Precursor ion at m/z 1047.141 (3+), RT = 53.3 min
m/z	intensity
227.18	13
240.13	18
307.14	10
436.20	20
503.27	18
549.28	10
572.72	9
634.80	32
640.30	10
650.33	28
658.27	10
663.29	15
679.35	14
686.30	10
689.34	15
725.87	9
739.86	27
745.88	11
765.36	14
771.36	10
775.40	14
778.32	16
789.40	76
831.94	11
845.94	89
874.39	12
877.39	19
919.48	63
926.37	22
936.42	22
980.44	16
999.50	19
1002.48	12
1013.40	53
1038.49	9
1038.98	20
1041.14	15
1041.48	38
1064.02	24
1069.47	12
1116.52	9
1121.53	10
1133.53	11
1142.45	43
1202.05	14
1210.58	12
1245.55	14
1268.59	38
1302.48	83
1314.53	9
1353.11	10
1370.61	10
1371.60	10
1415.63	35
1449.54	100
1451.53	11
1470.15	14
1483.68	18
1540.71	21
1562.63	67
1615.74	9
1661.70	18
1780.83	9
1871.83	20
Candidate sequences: none found
Precursor neutral mass: 3138.401 Da

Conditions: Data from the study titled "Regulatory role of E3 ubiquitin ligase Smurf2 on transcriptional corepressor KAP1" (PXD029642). The origin of the sample is Homo sapiens. The digestion used trypsin. The mass spectrometer used was Q Exactive, with HCD as the fragmentation method.